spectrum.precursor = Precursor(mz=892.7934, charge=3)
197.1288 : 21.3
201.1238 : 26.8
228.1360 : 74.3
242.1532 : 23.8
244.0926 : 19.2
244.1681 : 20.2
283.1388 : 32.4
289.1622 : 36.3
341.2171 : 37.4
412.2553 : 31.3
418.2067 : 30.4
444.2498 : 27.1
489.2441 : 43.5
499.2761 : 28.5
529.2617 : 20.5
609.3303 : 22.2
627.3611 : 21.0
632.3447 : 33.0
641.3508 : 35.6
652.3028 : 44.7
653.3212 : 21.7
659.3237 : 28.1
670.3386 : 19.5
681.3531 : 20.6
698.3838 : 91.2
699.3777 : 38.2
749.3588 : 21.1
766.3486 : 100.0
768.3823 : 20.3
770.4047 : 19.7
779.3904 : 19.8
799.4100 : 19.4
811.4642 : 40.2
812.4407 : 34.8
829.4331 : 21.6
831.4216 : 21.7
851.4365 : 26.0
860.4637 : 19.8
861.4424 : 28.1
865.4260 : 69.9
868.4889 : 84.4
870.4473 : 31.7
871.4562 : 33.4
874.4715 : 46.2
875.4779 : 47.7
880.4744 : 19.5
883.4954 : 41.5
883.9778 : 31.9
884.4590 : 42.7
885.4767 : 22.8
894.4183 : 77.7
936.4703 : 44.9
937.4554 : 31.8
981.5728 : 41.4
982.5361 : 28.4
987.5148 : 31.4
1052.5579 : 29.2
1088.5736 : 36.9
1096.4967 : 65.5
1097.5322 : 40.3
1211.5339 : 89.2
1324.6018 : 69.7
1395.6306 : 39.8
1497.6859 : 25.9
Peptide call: [Carbamidomethyl]-IGIASQALGIAQTALDC[Carbamidomethyl]AVNYAENR (moderate)
Precursor neutral mass: 2675.358 Da
Peak assignments: 289.1622 [y2 +NR]; 418.2067 [y3 +E]; 489.2441 [y4 +A]; 652.3028 [y5 +Y]; 766.3486 [y6 +N]; 865.4260 [y7 +V]; 936.4703 [y8 +A]; 1096.4967 [y9 +C[Carbamidomethyl]]; 1211.5339 [y10 +D]; 1324.6018 [y11 +L]; 1395.6306 [y12 +A]; 228.1360 [b2 +[Carbamidomethyl]-IG]; 341.2171 [b3 +I]; 412.2553 [b4 +A]; 698.3838 [b7 +SQA]; 811.4642 [b8 +L]; 868.4889 [b9 +G]; 981.5728 [b10 +I]; 609.3303 [b6-H2O]; 681.3531 [b7-NH3]; 244.0926 [int(EN)]

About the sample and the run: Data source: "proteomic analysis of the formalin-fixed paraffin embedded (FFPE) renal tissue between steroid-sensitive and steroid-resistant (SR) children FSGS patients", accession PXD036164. Sample from Homo sapiens. The proteins underwent trypsin digestion. Which instrument and fragmentation? Q Exactive HF and HCD.